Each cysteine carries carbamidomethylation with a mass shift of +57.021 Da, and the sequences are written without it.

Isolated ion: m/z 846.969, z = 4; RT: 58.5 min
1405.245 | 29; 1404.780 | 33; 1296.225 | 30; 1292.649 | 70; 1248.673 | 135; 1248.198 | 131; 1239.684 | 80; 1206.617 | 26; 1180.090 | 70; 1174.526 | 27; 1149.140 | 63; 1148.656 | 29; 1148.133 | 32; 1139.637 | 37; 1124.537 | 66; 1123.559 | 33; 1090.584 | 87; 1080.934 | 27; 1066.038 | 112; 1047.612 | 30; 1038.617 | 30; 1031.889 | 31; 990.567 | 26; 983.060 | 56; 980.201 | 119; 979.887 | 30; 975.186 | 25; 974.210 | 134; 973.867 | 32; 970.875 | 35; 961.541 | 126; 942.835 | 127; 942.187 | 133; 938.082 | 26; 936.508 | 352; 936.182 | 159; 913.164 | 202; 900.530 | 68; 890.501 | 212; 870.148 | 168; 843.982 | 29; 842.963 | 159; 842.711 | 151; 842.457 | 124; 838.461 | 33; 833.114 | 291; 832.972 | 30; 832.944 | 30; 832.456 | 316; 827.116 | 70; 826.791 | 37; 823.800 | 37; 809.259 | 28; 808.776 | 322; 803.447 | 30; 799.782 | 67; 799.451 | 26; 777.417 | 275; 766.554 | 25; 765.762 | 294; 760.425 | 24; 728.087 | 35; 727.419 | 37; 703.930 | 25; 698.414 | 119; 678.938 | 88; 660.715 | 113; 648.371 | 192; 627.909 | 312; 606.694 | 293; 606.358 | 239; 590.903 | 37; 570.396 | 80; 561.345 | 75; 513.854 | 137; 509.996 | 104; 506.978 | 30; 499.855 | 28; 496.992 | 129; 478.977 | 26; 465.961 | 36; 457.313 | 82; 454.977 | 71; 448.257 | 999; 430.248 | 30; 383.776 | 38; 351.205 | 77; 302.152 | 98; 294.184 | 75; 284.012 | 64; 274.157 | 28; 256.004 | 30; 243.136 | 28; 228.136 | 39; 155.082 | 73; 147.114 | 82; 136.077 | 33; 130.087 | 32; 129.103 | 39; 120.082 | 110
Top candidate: RRKLLVFLLDGFRSDYISDEALESLPGFK
Posterior probability: 0.99
Next best: none
PTMs: none | Molecular formula: C156H246N40O44 | Matched intensity: 66% | Backbone bonds with an ion: 19 of 28 | Residues whose order the peaks leave open: R1-V6, G11-D15
What each peak is:
- y1 +K, 147.114
- y2 +F, 294.184
- y3 +G, 351.205
- y4 +P, 448.257
- y5 +L, 561.345
- y6 +S, 648.371
- y7 +E, 777.417
- y8 +L, 890.501
- y9 +A, 961.541
- y10 +E, 1090.584
- y12 +SD, 1292.649
- y19(2+), 1066.038
- y21(2+) +LD, 1180.090
- b6, 766.554
- b6(2+), 383.776
- b7(2+) +F, 457.313
- b8(2+) +L, 513.854
- b9(2+) +L, 570.396
- b10(2+) +D, 627.909
- b15(3+), 606.358
- b16(2+) +Y, 990.567
- b16(3+), 660.715
- b17(3+) +I, 698.414
- b18(3+) +S, 727.419
- b19(2+) +D, 1148.133
- b19(3+), 765.762
- b20(3+) +E, 808.776
- b21(3+) +A, 832.456
- b22(3+) +L, 870.148
- b23(3+) +E, 913.164
- b24(3+) +S, 942.187
- y1-18, 129.103
- y1-17, 130.087
- y4-18, 430.248
- b15-17(2+), 900.530
- b19-17(2+), 1139.637
- b21-17(2+), 1239.684
- b22-17(2+), 1296.225
- precursor-18(4+), 842.457
- precursor-17(4+), 842.711
- internal PG, 155.082
- internal LE, 243.136
- internal PGF, 302.152
- Imm-F, 120.082
- Imm-Y, 136.077
- b15(3+) M+1, 606.694
- precursor-17(4+) M+1, 842.963

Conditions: Material from Homo sapiens was analysed. Fragmentation method: HCD.